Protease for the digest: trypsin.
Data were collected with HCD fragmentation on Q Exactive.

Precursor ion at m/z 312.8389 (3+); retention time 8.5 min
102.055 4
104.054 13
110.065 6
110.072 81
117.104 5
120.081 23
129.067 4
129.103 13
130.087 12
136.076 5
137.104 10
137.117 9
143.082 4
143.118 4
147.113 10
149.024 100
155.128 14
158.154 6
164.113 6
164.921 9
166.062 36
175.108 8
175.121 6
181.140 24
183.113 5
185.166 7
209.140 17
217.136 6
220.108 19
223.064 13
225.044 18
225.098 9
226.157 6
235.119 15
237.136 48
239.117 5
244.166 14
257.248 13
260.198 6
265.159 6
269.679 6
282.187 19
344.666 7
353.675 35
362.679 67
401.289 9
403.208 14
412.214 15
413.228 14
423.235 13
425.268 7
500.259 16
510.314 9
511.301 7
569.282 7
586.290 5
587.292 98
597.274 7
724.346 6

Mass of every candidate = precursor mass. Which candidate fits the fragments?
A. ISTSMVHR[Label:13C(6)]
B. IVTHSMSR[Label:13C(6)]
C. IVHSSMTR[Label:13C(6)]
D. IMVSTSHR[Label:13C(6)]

C, i.e. IVHSSMTR[Label:13C(6)].

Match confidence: 0.99
Fragment annotation: y1 = 181.140, y2 = 282.187, y3 = 413.228, y4 = 500.259, y5 = 587.292, y6 = 724.346, y6^2 = 362.679, y7^2 = 412.214, y1-17 = 164.113, y2-17 = 265.159, y5-18 = 569.282, y6-18^2 = 353.675, y7-18^2 = 403.208, a2 = 185.166, internal-VH-28 = 209.140, internal-HS = 225.098, internal-VH = 237.136, imm. M = 104.054, imm. H = 110.072